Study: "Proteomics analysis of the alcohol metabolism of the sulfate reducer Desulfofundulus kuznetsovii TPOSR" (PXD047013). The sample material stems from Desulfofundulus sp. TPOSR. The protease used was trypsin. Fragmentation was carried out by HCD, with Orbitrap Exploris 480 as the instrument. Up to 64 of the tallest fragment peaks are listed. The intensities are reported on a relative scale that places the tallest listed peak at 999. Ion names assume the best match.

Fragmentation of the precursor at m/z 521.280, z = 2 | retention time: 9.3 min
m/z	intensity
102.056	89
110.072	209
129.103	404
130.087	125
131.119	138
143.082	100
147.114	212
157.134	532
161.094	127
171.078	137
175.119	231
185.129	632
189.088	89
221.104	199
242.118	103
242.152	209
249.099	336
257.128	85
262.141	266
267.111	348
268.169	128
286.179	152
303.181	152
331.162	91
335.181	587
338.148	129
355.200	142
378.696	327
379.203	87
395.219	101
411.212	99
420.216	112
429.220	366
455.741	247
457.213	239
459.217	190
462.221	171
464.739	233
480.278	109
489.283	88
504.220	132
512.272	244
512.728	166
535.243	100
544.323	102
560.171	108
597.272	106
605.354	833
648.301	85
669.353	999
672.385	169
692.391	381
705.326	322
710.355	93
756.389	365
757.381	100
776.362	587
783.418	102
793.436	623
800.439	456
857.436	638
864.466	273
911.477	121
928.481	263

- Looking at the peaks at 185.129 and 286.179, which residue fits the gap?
  Taking the difference yields 101.050, in agreement with threonine (T), residue mass 101.048.

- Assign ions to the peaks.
  - imm. H, 110.07
- a2, 157.13
- int TS-CO, 161.09
- int TS-H2O, 171.08
- y1, 175.12
- b2, 185.13
- int TS, 189.09
- b3-H2O, 268.17
- b3, 286.18
- y5-CH4SO++, 303.18
- y5++, 335.18
- b4-H2O, 355.20
- y6++, 378.70
- y3-CH4SO, 395.22
- y7-H2O++, 420.22
- y7++, 429.22
- y8-H2O++, 455.74
- y3, 459.22
- y8++, 464.74
- precursor-CH4SO++, 489.28
- precursor-H2O++, 512.27
- y5-CH4SO, 605.35
- y5, 669.35
- y6-CH4SO, 692.39
- y6, 756.39
- y7-CH4SO, 793.44
- y7, 857.44
- y8, 928.48

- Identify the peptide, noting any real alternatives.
  IATSPIHM[+15.9949]R - confident, 99%

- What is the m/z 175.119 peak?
  The identity of the m/z 175.119 peak is y1: the last residue (R), charge 1+.

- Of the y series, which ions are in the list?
  y1, y3, y5, y6, y7 and y8.

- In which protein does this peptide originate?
  2-isopropylmalate synthase (leuA, A0A1M6E579, Desulfofundulus thermosubterraneus), residues 100 to 108.

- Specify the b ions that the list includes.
  b2 and b3.